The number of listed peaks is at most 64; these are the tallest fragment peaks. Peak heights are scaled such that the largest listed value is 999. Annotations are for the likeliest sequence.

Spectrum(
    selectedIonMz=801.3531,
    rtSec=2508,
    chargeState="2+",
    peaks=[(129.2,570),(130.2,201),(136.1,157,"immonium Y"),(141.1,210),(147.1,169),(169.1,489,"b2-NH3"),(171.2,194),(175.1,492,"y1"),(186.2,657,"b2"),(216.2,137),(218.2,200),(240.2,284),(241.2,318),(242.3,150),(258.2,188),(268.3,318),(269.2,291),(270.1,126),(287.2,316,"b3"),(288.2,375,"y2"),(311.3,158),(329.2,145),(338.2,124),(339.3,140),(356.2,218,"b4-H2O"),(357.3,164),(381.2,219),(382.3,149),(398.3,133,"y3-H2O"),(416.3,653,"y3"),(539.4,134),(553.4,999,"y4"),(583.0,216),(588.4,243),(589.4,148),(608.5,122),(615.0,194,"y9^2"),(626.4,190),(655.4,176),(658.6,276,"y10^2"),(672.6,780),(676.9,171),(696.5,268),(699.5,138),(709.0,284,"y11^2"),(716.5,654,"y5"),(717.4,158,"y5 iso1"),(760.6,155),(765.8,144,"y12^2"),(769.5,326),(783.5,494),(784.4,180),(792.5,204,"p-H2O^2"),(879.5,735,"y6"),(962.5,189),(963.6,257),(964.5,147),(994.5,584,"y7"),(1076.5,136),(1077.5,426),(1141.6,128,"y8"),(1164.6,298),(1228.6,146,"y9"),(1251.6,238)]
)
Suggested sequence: ANTSSM(+15.99)DYYHQLR
Conf.: 99%
Competing matches: n/a
Formula: C67H100N20O24S | Calculated monoisotopic mass: 1600.6940 Da | Precursor mass error: -1.5 ppm | Cleavages seen: 12 of 12 | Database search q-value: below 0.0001 | Order taken from the database: none

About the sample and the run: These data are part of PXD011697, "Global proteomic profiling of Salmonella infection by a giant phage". Experimental condition: organism: Salmonella enterica serovar Typhimurium; material: cells; medium: M9CA medium with glucose. Protease used: trypsin. The peptides were measured on Orbitrap Fusion Lumos. Fragment tolerance: 0.5 m/z.